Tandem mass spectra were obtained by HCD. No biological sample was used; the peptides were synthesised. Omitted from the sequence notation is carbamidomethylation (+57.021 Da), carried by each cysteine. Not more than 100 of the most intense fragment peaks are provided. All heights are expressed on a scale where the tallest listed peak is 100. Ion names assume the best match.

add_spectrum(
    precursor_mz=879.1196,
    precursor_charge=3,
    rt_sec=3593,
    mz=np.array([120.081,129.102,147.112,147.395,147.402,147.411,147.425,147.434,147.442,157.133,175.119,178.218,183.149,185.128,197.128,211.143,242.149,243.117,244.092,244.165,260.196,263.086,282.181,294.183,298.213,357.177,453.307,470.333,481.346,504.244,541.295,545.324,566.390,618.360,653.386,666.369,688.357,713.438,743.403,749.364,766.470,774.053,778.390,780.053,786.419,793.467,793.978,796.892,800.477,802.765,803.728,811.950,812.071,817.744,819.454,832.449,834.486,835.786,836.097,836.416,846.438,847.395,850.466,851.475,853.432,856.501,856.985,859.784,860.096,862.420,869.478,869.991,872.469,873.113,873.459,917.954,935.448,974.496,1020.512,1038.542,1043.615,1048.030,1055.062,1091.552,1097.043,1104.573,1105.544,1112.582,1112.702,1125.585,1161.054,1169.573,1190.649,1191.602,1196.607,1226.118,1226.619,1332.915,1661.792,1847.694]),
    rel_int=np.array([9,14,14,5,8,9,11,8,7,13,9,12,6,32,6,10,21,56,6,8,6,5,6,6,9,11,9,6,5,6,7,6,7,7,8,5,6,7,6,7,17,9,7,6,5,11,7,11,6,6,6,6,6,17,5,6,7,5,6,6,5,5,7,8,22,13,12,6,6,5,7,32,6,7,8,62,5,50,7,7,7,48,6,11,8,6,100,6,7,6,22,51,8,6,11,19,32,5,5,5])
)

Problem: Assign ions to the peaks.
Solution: 147.112 y1 +K, 618.360 y5, 778.390 y6 +C, 1020.512 y8 +EL, 1091.552 y9 +A, 796.892 y13(2+), 853.432 y14(2+) +L, 917.954 y15(2+) +E, 974.496 y16(2+) +L, 1048.030 y17(2+) +F, 1105.544 y18(2+) +D, 1169.573 y19(2+) +Q, 780.053 y19(3+), 1226.118 y20(2+) +L, 817.744 y20(3+), 185.128 b2 +LA, 298.213 b3 +L, 541.295 b5 +QD, 129.102 y1-H2O, 1161.054 y19-NH3(2+), 157.133 a2, 873.113 parent-H2O(3+), 242.149 int. LQ, 244.092 int. QD, 357.177 int. LQD, 504.244 int. LQDF, 120.081 F immonium, 1226.619 y20(2+) 13C

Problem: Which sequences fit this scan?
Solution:
1. LALQDFLELCELVAELCSQKQK	near certain